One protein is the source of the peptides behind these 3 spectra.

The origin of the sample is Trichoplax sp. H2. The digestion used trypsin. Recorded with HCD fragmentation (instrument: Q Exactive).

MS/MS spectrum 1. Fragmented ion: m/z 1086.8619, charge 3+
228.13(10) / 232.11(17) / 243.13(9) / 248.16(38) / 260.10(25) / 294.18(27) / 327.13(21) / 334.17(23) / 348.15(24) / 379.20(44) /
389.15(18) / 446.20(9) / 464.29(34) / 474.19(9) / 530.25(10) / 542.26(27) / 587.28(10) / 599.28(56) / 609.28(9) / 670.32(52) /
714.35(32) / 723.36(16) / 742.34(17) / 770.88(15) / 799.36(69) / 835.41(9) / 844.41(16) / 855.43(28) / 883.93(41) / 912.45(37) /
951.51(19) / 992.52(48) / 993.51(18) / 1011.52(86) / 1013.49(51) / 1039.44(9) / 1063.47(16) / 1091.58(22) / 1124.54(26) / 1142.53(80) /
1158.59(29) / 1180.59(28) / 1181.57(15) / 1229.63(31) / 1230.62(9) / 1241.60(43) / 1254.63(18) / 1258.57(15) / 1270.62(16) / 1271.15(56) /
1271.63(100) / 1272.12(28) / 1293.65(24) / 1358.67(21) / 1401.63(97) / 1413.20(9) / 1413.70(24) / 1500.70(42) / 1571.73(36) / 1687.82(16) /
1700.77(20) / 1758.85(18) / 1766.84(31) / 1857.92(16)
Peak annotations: 248.16 y2 +TK, 379.20 y3 +M, 542.26 y4 +Y, 599.28 y5 +G, 670.32 y6 +A, 799.36 y7 +E, 1013.49 y9 +TI, 1142.53 y10 +E, 1241.60 y11 +V, 1401.63 y12 +C[+57.0215], 1500.70 y13 +V, 1571.73 y14 +A, 1700.77 y15 +E, 742.34 b6, 855.43 b7 +L, 912.45 b8 +G, 1011.52 b9 +V, 1158.59 b10 +F, 1229.63 b11 +A, 1358.67 b12 +E, 723.36 b13^2 +S, 1687.82 b15 +LE, 844.41 b15^2, 1758.85 b16 +A, 1857.92 b17 +V, 993.51 b9-H2O, 714.35 b13-H2O^2, 770.88 b14-H2O^2, 835.41 b15-H2O^2, 232.11 internal-VC[+57.0215]-CO, 243.13 internal-EL, 260.10 internal-VC[+57.0215], 348.15 internal-FAE, 389.15 internal-C[+57.0215]VE
Interpretation: LDNNRELGVFAESLEAVC[+57.0215]VETIEAGYMTK
How sure: 99%

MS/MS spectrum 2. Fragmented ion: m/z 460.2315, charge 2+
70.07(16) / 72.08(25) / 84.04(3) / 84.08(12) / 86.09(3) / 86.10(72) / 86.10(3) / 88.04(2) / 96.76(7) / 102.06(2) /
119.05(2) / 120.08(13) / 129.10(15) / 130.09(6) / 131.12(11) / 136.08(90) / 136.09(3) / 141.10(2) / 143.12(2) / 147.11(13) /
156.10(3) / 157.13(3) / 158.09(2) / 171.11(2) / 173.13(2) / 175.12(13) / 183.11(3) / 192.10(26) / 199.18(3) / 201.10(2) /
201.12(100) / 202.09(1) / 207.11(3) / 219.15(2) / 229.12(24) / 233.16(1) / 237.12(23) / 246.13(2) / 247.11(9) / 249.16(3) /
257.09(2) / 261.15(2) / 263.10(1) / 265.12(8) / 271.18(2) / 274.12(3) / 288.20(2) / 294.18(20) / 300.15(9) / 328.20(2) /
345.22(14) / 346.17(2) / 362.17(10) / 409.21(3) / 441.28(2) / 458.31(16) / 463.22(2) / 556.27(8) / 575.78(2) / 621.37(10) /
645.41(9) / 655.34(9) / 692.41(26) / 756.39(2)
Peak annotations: 147.11 y1 +K, 294.18 y2 +F, 409.21 y3 +D, 556.27 y4 +F, 655.34 y5 +V, 756.39 y6 +T, 265.12 b2 +YT, 129.10 y1-H2O, 130.09 y1-NH3, 247.11 b2-H2O, 346.17 b3-H2O, 237.12 a2, 362.17 internal-VFD, 72.08 immonium V, 84.08 immonium K-NH3, 88.04 immonium D, 120.08 immonium F, 136.08 immonium Y
Interpretation: YTVFDFK
How sure: 99%
Looks chimeric with: DIAYIGLR (2+, m/z 460.76): 175.12 y1, 229.12 b2, 288.20 y2, 300.15 b3, 345.22 y3, 458.31 y4, 463.22 b4, 621.37 y5, 692.41 y6

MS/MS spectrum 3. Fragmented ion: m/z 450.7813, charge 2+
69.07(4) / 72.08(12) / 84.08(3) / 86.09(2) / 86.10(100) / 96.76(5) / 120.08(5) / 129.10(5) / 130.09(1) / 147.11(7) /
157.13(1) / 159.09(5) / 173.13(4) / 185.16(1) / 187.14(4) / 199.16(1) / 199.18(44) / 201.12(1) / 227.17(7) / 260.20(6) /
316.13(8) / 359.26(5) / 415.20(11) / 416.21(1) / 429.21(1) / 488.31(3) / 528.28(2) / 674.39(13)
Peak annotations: 147.11 y1 +K, 260.20 y2 +I, 359.26 y3 +V, 488.31 y4 +E, 674.39 y5 +W, 227.17 b2 +II, 129.10 y1-H2O, 130.09 y1-NH3, 199.18 a2, 316.13 internal-WE, 415.20 internal-WEV, 429.21 internal-IWE, 528.28 internal-IWEV, 72.08 immonium V, 84.08 immonium K-NH3, 86.10 immonium L/I, 159.09 immonium W
Interpretation: IIWEVIK
How sure: 99%

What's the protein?
Isocitrate dehydrogenase [NADP] (TRIADDRAFT_35221, B3RKG9, Trichoplax adhaerens).

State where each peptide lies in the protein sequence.
IIWEVIK (4-10), YTVFDFK (150-156), LDNNRELGVFAESLEAVCVETIEAGYMTK (329-357).

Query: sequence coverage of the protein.
11% of the sequence (43 out of 397 residues).